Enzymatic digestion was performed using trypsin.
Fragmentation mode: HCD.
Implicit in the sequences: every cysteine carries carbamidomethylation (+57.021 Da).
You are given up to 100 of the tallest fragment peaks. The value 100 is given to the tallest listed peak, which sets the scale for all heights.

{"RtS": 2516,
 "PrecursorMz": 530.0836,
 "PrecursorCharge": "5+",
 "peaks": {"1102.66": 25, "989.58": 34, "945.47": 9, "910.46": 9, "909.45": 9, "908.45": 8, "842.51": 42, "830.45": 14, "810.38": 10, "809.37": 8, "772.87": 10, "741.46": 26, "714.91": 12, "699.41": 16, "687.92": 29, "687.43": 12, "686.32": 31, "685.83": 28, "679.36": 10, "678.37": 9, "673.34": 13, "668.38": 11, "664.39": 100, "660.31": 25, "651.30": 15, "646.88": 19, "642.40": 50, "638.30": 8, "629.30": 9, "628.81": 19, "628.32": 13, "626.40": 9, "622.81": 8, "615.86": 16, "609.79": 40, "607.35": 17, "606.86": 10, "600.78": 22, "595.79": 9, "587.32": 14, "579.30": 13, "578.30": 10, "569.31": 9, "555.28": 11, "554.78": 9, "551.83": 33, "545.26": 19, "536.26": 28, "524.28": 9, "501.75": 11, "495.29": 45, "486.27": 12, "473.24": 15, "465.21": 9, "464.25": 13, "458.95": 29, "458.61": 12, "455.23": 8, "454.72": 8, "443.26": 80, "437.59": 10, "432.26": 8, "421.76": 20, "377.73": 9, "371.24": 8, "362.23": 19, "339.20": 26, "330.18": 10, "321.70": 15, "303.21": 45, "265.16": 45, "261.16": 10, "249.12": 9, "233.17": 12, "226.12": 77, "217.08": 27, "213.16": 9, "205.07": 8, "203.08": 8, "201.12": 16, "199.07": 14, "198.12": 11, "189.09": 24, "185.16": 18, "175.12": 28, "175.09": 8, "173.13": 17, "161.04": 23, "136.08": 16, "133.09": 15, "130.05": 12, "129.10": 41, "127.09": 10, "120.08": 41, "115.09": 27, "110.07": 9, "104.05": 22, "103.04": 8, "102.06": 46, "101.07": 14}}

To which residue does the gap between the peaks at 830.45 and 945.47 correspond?
The match is aspartate (D): gap 115.02, residue mass 115.03.

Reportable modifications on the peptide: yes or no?
No, none.

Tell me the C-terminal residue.
R, arginine.

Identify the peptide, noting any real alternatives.
KKIEEAMDGSETPQLFTVLPEKR 99%

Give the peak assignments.
101.07 = immonium Q | 102.06 = immonium E | 104.05 = immonium M | 120.08 = immonium F | 129.10 = b2(2+) | 173.13 = int TV-CO | 175.09 = int AM-CO | 175.12 = y1 | 185.16 = int VL-CO | 189.09 = int SE-CO | 198.12 = int PQ-CO | 199.07 = int SE-H2O | 201.12 = int TV | 203.08 = int AM | 213.16 = int VL | 217.08 = int SE | 226.12 = int PQ | 233.17 = int LF-CO | 249.12 = int FT | 261.16 = int LF | 265.16 = y4(2+) | 303.21 = y2 | 321.70 = y5(2+) | 339.20 = int PQL | 362.23 = y6-H2O(2+) | 371.24 = y6(2+) | 421.76 = y7(2+) | 432.26 = y3 | 443.26 = y11(3+) | 473.24 = b8(2+) | 486.27 = int PQLF | 495.29 = y8(2+) | 501.75 = b9(2+) | 536.26 = b10-H2O(2+) | 545.26 = b10(2+) | 551.83 = y9(2+) | 587.32 = int PQLFT | 600.78 = b11-H2O(2+) | 606.86 = y10-H2O(2+) | 607.35 = y10-NH3(2+) | 609.79 = b11(2+) | 615.86 = y10(2+) | 642.40 = y5 | 651.30 = b12-H2O(2+) | 660.31 = b12(2+) | 664.39 = y11(2+) | 699.41 = b6 | 714.91 = y12(2+) | 741.46 = y6 | 772.87 = b14(2+) | 830.45 = b7 | 842.51 = y7 | 945.47 = b8 | 989.58 = y8 | 1102.66 = y9

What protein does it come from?
Splicing factor 3B subunit 2 (SF3B2, Q13435), residues 769 to 791.

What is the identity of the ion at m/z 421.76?
Peak m/z 421.76 -> y7(2+): the last 7 residues (TVLPEKR), charge 2+.

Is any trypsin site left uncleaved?
No cut occurred after K1, K2 and K22, so the count is 3.